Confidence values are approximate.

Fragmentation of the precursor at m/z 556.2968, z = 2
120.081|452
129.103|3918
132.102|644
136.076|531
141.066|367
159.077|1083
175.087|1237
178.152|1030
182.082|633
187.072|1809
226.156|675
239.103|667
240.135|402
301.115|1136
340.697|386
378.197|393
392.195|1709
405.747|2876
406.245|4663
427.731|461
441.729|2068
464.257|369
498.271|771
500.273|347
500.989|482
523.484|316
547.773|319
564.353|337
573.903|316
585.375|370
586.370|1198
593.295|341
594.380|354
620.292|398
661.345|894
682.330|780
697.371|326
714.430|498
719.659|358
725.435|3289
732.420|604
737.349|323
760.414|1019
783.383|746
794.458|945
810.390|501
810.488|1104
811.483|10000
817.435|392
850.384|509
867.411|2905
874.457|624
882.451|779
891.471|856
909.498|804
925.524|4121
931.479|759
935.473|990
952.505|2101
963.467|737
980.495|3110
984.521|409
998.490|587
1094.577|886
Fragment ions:
y1 132.102
y5 586.370
y6 714.430
y7 811.483
y7^2 406.245
y8 925.524
b2 187.072
b3 301.115
b6 682.330
b7 810.390
b8 867.411
b9 980.495
y7-NH3 794.458
b8-NH3 850.384
b9-NH3 963.467
a2 159.077
a9 952.505
Candidate sequences:
1. GENPQRQGLL: 0.99
Modifications: none
Calculated mass: 1110.5782 Da
Precursor mass error: +0.8 ppm
Explained intensity: 49%
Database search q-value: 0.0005
Protein's organism: Homo sapiens
Measured neutral mass: 1110.579 Da
Stretches of unproven order: G1-E2
Likely also present: KEYQPHVIV/2 at m/z 556.81, with y5 564.353, b6 783.383, b7 882.451, y8 984.521

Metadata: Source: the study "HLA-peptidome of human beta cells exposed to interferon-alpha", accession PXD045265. This sample is of Homo sapiens origin. Immunopeptidomics of the human ECN90 beta-cell line, resting or exposed to interferon-alpha, to see how the cytokine changes the HLA class I peptide repertoire. Only interferon-alpha-treated runs are present in this subset, with biological replicates split into odd and even HPLC fractions. Conditions of this sample: strain: ECN90 beta-cell line; material: pancreatic beta cells; treatment: interferon-alpha; fraction: odd HPLC fractions pool. Digestion protocol: none (no protease). What were the spectra measured on? Q Exactive HF.